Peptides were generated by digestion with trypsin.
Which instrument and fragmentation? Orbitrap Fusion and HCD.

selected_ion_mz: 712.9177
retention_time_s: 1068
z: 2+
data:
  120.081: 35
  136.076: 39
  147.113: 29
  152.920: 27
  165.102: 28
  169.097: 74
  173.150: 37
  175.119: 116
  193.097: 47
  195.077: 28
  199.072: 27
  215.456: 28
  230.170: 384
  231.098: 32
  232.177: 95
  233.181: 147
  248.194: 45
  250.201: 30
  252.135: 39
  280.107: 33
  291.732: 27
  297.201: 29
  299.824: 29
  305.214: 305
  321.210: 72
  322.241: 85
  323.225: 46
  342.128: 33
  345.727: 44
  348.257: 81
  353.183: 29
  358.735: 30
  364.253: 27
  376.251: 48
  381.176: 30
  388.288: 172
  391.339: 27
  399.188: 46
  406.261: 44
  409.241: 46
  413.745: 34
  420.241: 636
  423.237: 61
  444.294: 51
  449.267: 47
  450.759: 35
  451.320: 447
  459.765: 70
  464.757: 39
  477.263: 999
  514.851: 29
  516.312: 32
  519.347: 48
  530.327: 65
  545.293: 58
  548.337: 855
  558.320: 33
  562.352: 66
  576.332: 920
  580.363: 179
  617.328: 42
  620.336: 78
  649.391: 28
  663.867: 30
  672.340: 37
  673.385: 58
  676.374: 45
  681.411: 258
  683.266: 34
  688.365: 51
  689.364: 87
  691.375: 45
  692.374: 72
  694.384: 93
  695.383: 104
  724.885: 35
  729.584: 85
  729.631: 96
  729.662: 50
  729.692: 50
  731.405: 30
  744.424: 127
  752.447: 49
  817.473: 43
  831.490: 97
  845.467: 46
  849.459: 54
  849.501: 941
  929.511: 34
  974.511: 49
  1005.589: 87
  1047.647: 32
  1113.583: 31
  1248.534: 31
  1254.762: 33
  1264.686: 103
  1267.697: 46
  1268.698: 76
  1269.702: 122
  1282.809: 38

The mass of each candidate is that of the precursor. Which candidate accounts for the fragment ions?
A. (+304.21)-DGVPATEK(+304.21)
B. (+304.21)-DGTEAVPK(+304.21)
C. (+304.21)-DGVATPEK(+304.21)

Choice A ((+304.21)-DGVPATEK(+304.21)).

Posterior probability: 99%
What each peak is:
* 169.097 = int PA
* 231.098 = int TE
* 305.214 = cleaved tag
* 399.188 = int PATE
* 420.241 = b1
* 449.267 = a2
* 451.320 = y1
* 477.263 = b2
* 548.337 = a3
* 558.320 = b3-18
* 562.352 = y2-18
* 576.332 = b3
* 580.363 = y2
* 673.385 = b4
* 681.411 = y3
* 744.424 = b5
* 752.447 = y4
* 817.473 = a6
* 831.490 = y5-18
* 845.467 = b6
* 849.501 = y5
* 974.511 = b7
* 1005.589 = y7